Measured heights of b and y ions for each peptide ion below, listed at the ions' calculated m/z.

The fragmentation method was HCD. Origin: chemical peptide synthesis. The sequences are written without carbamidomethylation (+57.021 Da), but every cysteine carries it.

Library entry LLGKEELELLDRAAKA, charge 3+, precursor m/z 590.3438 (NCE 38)
218.15	400	y2
227.18	420	b2
258.67	80	y5++
284.20	50	b3
289.19	90	y3
335.69	30	b6++
360.22	50	y4
372.72	80	y7++
392.23	20	b7++
412.29	40	b4
429.26	150	y8++
456.76	20	b8++
493.79	50	y9++
516.33	430	y5
541.33	130	b5
550.33	100	y10++
614.85	70	y11++
627.35	30	b11++
631.35	719	y6
670.38	430	b6
679.37	220	y12++
705.40	30	b12++
740.92	30	b13++
743.42	150	y13++
744.44	999	y7
771.93	559	y14++
776.44	40	b14++
783.46	190	b7
828.47	160	y15++
840.49	80	b15++
857.52	759	y8
912.50	250	b8
986.56	579	y9
1025.59	60	b9
1099.65	330	y10
1228.69	210	y11
1357.73	190	y12

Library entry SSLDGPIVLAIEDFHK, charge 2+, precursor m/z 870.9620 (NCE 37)
147.11	120	y1
175.07	350	b2
284.17	849	y2
288.16	60	b3
403.18	110	b4
431.24	599	y3
460.20	80	b5
546.27	470	y4
557.26	50	b6
641.36	90	y11++
670.34	70	b7
675.31	490	y5
769.41	30	b8
788.39	549	y6
859.43	819	y7
953.53	20	b10
972.51	999	y8
1071.58	589	y9
1184.67	100	y10
1281.72	240	y11
1338.74	190	y12
1453.77	110	y13

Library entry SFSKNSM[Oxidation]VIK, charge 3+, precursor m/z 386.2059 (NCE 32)
147.11	999	y1
235.11	278	b2
260.20	500	y2
359.27	222	y3
418.24	222	y7++
461.75	500	y8++
506.30	55	y4
593.33	333	y5
707.38	999	y6

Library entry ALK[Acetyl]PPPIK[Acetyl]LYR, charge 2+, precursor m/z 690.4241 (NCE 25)
185.13	30	b2
355.23	559	b3
452.29	10	b4
464.78	50	y7++
513.31	839	y8++
598.36	300	y9++
831.51	20	y6
928.56	90	y7
929.58	10	b8
1025.61	999	y8
1195.72	10	y9

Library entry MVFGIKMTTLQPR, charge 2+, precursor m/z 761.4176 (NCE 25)
175.12	70	y1
231.12	130	b2
272.17	180	y2
400.23	80	y3
435.21	190	b4
487.78	60	y8++
513.31	50	y4
548.29	240	b5
572.83	140	y10++
614.36	60	y5
646.36	999	y11++
676.39	40	b6
695.90	100	y12++
715.41	230	y6
807.43	130	b7
846.45	509	y7
974.55	529	y8
1087.63	80	y9
1122.60	50	b10
1144.65	110	y10
1250.66	70	b11
1291.72	110	y11

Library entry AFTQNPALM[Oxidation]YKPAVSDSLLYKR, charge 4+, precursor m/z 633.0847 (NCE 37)
175.12	460	y1
219.11	460	b2
290.18	110	y4++
303.21	180	y2
320.16	120	b3
346.73	60	y5++
390.24	140	y6++
447.76	30	y7++
466.28	579	y3
491.27	70	y8++
540.81	70	y9++
562.97	30	y14+++
576.32	60	y10++
579.36	649	y4
600.66	30	y15+++
624.34	70	y16+++
624.85	450	y11++
641.32	100	b11++
656.69	230	y17+++
688.90	80	y12++
692.45	160	y5
770.43	80	y13++
779.48	430	y6
843.95	90	y14++
894.50	250	y7
900.49	100	y15++
936.01	100	y16++
981.54	679	y8
984.53	150	y17++
1080.60	210	y9
1151.64	140	y10
1248.69	999	y11
1376.79	70	y12
1539.85	60	y13

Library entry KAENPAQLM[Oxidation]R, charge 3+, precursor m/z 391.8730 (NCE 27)
175.12	100	y1
200.14	20	b2
218.12	60	y3++
222.12	30	b4++
270.64	80	b5++
282.15	20	y4++
306.16	40	b6++
322.15	190	y2
329.18	20	b3
366.20	250	y6++
435.24	599	y3
443.22	999	b4
540.28	220	b5
563.30	470	y4
611.31	340	b6
634.33	130	y5
731.39	150	y6
739.37	80	b7

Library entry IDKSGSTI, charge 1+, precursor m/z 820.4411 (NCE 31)
233.15	160	y2
357.21	390	b3
444.25	839	b4
464.24	120	y5
501.27	549	b5
588.30	609	b6
592.33	999	y6
689.35	679	b7
707.36	789	y7

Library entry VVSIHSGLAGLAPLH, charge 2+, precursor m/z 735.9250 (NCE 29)
156.08	999	y1
199.14	130	b2
269.16	90	y2
286.18	210	b3
366.21	859	y3
399.26	10	b4
437.25	210	y4
517.80	20	b11++
536.32	180	b5
536.80	340	y11++
550.33	20	y5
553.32	20	b12++
593.34	60	y12++
601.85	10	b13++
607.36	100	y6
623.35	90	b6
636.86	240	y13++
678.39	110	y7
680.37	50	b7
686.39	60	y14++
791.48	20	y8
793.46	90	b8
848.50	140	y9
864.49	90	b9
921.52	100	b10
935.53	240	y10
1034.60	150	b11
1072.59	220	y11
1105.64	310	b12
1185.67	10	y12
1202.69	10	b13
1272.71	50	y13
1315.77	100	b14

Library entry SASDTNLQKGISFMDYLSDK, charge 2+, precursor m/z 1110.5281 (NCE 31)
147.11	416	y1
159.08	83	b2
262.14	333	y2
349.17	999	y3
462.18	83	b5
462.26	583	y4
576.23	83	b6
625.32	583	y5
689.31	583	b7
740.35	166	y6
817.37	166	b8
871.39	83	y7
930.46	83	y16++
1105.49	416	y9
1115.57	333	b11
1275.59	500	y11

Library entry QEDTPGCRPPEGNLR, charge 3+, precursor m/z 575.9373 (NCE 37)
175.12	120	y1
258.11	20	b2
288.20	20	y2
391.71	50	y7++
459.27	110	y4
469.76	30	y8++
549.78	70	y9++
578.29	330	y10++
588.31	20	y5
626.81	999	y11++
677.34	260	y12++
685.36	70	y6
734.85	210	y13++
782.42	300	y7
799.37	50	y14++

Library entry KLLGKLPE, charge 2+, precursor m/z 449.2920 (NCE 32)
148.06	20	y1
242.19	81	b2
245.11	999	y2
355.27	61	b3
358.20	212	y3
375.77	20	b7++
412.29	706	b4
486.29	30	y4
540.39	91	b5
543.31	111	y5
653.47	111	b6
656.40	212	y6
769.48	81	y7